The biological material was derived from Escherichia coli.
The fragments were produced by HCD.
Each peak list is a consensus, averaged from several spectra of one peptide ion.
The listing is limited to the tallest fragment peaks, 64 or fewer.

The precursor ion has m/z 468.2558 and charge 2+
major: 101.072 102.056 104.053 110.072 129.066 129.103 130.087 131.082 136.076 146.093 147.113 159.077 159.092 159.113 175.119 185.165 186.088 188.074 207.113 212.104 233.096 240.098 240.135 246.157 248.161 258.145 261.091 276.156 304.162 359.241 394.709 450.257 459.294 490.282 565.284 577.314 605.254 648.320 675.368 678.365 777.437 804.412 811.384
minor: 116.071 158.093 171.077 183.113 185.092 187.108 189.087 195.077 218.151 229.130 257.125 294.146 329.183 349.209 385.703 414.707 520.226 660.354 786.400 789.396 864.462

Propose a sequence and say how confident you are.
ASVIDTTTK, 99%

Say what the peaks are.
{"y_1": 147.113, "y_2": 248.161, "y_3": 349.209, "y_4": 450.257, "y_5": 565.284, "y_6": 678.365, "y_7": 777.437, "y_8": 864.462, "b_2": 159.077, "b_3": 258.145, "b_8": 789.396, "y_1-H2O": 129.103, "y_1-NH3": 130.087, "y_6-H2O": 660.354, "b_3-H2O": 240.135, "a_2": 131.082}

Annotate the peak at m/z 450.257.
mz=450.257; ion=y_4; description=the last 4 residues (TTTK), charge 1+

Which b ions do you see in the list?
b2, b3 and b8.

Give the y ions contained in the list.
y1, y2, y3, y4, y5, y6, y7 and y8.